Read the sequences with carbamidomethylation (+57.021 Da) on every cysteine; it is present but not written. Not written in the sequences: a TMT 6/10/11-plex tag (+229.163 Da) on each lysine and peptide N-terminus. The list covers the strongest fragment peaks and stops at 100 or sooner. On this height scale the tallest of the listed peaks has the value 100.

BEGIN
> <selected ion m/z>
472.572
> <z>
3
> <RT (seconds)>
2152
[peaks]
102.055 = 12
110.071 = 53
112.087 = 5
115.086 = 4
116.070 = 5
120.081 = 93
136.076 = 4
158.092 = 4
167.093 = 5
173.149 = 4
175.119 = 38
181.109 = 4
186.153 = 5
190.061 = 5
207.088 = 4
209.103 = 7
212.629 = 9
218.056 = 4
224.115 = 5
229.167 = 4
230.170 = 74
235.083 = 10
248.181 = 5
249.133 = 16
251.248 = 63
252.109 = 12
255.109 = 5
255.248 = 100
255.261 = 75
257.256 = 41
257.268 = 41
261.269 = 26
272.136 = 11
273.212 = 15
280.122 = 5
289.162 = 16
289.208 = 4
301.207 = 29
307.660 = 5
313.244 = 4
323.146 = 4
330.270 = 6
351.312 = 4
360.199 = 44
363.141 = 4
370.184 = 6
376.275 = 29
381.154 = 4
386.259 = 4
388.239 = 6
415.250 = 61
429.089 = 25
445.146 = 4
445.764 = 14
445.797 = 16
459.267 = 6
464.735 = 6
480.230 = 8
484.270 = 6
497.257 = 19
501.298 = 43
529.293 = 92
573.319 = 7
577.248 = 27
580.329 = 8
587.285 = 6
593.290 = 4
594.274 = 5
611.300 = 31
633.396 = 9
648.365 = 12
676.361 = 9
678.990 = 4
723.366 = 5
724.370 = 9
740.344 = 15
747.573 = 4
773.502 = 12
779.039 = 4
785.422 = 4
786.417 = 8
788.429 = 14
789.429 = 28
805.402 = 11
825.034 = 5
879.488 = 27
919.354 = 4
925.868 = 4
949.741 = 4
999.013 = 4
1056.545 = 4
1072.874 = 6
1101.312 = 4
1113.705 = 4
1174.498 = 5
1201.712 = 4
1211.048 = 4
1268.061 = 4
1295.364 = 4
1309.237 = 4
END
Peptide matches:
1. ANNFENHANR | 99%
PTMs: only the fixed ones | Share of listed intensity explained: 47% | Bonds covered: 9 of 9 | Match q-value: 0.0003 | Taxon: Cyprinodon variegatus | Precursor neutral mass: 1414.694 Da | Stretches of unproven order: none
Assignments: 175.119 is y1 +R; 289.162 is y2 +N; 360.199 is y3 +A; 497.257 is y4 +H; 249.133 is y4++; 611.300 is y5 +N; 740.344 is y6 +E; 301.207 is b1 +A; 415.250 is b2 +N; 529.293 is b3 +N; 676.361 is b4 +F; 805.402 is b5 +E; 158.092 is y1-NH3; 272.136 is y2-NH3; 480.230 is y4-NH3; 594.274 is y5-NH3; 273.212 is a1; 501.298 is a3; 648.365 is a4; 323.146 is internal NHA; 363.141 is internal ENH-H2O; 381.154 is internal ENH; 102.055 is Imm-E; 110.071 is Imm-H; 112.087 is Imm-R-NH3; 120.081 is Imm-F; 230.170 is cleaved tag

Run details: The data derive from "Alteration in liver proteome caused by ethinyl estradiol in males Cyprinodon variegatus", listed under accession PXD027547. Taxon: Cyprinodon variegatus. Recorded for this sample: run type: fraction series; material: liver; sex: male; TMT mix: 5 ethinyl estradiol 100 ng/L pools and 5 solvent control (DMSO) pools; time: 7 days exposure. The sample was digested using trypsin. Which instrument? LTQ Orbitrap Elite.